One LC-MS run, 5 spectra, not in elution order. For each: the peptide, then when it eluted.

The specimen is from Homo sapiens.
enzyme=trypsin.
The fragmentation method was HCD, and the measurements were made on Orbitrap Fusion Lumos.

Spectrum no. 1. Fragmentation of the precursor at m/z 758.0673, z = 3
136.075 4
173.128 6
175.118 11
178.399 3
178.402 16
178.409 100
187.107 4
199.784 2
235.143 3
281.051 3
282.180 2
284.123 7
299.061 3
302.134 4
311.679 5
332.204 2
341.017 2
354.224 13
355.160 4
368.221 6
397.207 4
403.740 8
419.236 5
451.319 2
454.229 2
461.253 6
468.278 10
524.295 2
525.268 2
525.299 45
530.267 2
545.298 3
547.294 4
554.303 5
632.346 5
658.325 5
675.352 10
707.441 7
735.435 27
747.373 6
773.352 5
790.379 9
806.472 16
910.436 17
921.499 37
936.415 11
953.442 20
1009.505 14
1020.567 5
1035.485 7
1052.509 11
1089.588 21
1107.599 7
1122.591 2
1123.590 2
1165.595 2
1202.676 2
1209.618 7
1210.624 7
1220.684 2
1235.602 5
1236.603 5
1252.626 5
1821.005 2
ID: (tmtpro)-YGPIADVSIVYDQQSR(cit)R
Chance of being right: 85%
Other contenders: another sequence or form - 15%
Interpreted peaks:
136.08,imm. Y
175.12,y1
187.11,internal VS
282.18,internal PIA
284.12,internal DVS-H2O
302.13,internal DVS
332.20,y2
397.21,internal PIAD
419.24,y3
468.28,b1
525.30,b2
530.27,y4-NH3
547.29,y4
658.33,y5-NH3
675.35,y5
707.44,a4
735.44,b4
773.35,y6-NH3
790.38,y6
806.47,b5
921.50,b6
936.42,y7-NH3
953.44,y7
1020.57,b7
1035.49,y8-NH3
1052.51,y8
1089.59,b8-H2O
1107.60,b8
1165.60,y9
1202.68,b9-H2O
1220.68,b9
1235.60,y10-NH3
1236.60,y10-NH3+i
1252.63,y10
tR = 49.8 min

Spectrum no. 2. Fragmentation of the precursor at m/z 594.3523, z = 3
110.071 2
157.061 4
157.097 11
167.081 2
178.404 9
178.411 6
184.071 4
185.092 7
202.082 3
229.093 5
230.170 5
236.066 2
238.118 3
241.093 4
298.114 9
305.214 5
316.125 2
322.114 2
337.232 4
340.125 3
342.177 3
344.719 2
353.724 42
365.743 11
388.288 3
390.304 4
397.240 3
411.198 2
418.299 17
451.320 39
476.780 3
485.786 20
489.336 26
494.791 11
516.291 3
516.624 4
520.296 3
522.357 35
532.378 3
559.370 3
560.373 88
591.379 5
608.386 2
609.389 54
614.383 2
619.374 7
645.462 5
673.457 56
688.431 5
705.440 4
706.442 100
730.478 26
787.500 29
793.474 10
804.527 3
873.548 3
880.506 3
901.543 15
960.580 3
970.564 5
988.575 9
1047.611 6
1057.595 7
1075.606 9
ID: (tmtpro)-LAALGGNSSPSAK(tmtpro)
Chance of being right: 99%
Other contenders: nothing close
Interpreted peaks:
157.10,internal SP-CO
167.08,internal SP-H2O
184.07,internal NS-H2O
185.09,internal SP
202.08,internal NS
229.09,internal GGN
305.21,tag ion
316.13,internal GGNS
342.18,internal LGGN
344.72,y4-H2O(2+)
353.72,y4(2+)
390.30,a1
397.24,y5(2+)
418.30,b1
451.32,y1
489.34,b2
522.36,y2
532.38,a3
560.37,b3
591.38,y3-H2O
609.39,y3
645.46,a4
673.46,b4
688.43,y4-H2O
706.44,y4
730.48,b5
787.50,b6
793.47,y5
873.55,a7
880.51,y6
901.54,b7
960.58,a8
970.56,b8-H2O
988.58,b8
1047.61,a9
1057.60,b9-H2O
1075.61,b9
tR = 27.0 min

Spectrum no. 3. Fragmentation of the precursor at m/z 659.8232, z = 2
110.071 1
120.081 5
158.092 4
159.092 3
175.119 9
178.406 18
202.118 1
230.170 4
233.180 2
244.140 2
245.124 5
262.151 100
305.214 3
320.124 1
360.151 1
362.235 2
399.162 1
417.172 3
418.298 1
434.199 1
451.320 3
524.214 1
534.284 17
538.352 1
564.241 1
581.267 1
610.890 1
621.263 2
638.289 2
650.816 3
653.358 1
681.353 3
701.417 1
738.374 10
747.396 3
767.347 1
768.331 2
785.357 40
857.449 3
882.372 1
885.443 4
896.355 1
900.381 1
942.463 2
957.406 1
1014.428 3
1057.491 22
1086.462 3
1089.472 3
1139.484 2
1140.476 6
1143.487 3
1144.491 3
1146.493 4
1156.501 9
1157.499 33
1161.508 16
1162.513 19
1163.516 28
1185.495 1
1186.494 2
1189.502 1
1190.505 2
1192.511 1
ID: (tmtpro)-GGN(deam)FGFGDSR
Chance of being right: 99%
Other contenders: nothing close
Interpreted peaks:
120.08,imm. F
158.09,y1-NH3
175.12,y1
244.14,y2-H2O
245.12,y2-NH3
262.15,y2
305.21,tag ion
320.12,internal GN(deam)F
360.15,y3-NH3
362.24,b1
417.17,y4-NH3
434.20,y4
534.28,b3
564.24,y5-NH3
581.27,y5
621.26,y6-NH3
638.29,y6
650.82,parent-H2O(2+)
653.36,a4
681.35,b4
738.37,b5
767.35,y7-H2O
768.33,y7-NH3
785.36,y7
857.45,a6
882.37,y8-H2O
885.44,b6
900.38,y8
942.46,b7
957.41,y9
1057.49,b8
tR = 16.6 min

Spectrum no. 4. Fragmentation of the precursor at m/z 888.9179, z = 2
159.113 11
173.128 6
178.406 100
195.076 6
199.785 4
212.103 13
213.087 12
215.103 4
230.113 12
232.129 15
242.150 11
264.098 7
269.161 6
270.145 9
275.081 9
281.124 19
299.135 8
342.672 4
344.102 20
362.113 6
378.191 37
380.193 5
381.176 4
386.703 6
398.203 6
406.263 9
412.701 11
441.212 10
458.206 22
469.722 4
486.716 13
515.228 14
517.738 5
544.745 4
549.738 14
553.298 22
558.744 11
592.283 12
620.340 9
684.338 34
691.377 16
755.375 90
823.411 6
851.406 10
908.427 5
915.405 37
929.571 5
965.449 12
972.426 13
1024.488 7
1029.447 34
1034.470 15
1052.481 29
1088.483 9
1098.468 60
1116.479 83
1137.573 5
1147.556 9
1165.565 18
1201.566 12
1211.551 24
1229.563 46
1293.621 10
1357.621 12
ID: (tmtpro)-TM(ox)MAC(cam)GGSIQTSVN
Chance of being right: 95%
Other contenders: nothing close
Interpreted peaks:
212.10,internal QT-H2O
215.10,y2-NH3
230.11,internal QT
232.13,y2
242.15,internal IQ
275.08,internal C(cam)GG
362.11,internal C(cam)GGS
406.26,b1
553.30,b2
620.34,b3-CH4SO
684.34,b3
691.38,b4-CH4SO
755.38,b4
851.41,b5-CH4SO
908.43,b6-CH4SO
915.41,b5
965.45,b7-CH4SO
972.43,b6
1029.45,b7
1052.48,b8-CH4SO
1088.48,a8
1098.47,b8-H2O
1116.48,b8
1165.57,b9-CH4SO
1201.57,a9
1211.55,b9-H2O
1229.56,b9
1293.62,b10-CH4SO
1357.62,b10
tR = 14.1 min

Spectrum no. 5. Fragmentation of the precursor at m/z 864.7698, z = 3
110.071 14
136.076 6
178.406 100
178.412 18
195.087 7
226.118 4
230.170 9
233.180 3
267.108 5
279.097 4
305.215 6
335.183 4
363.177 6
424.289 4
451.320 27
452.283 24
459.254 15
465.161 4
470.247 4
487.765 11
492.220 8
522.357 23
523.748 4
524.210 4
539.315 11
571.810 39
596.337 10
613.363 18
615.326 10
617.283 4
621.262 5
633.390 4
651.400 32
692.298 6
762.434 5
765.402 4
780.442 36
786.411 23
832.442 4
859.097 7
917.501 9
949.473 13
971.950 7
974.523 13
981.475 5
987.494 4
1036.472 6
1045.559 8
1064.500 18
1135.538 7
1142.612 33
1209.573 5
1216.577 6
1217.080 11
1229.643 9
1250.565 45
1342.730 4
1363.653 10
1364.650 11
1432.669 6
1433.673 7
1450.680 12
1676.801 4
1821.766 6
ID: (tmtpro)-FSGW(kyn)YDADLSPAGHEEAK(tmtpro)
Chance of being right: 90%
Other contenders: nothing close
Interpreted peaks:
110.07,imm. H
136.08,imm. Y
195.09,internal GH
226.12,internal PAG
267.11,internal HE
279.10,internal YD
305.22,tag ion
363.18,internal PAGH
424.29,a1
451.32,y1
452.28,b1
459.25,y5(2+)
465.16,internal YDAD
487.77,y6(2+)
492.22,internal PAGHE
522.36,y2
539.32,b2
571.81,y8(2+)
596.34,b3
615.33,y9(2+)
621.26,internal PAGHEE
633.39,y3-H2O
651.40,y3
762.43,y4-H2O
780.44,y4
786.41,b4
859.10,parent-NH3(3+)
917.50,y5
949.47,b5
974.52,y6
1045.56,y7
1064.50,b6
1135.54,b7
1142.61,y8
1229.64,y9
1250.57,b8
1342.73,y10
1363.65,b9
1364.65,b9+i
1432.67,b10-H2O
1433.67,b10-H2O+i
1450.68,b10
tR = 41.0 min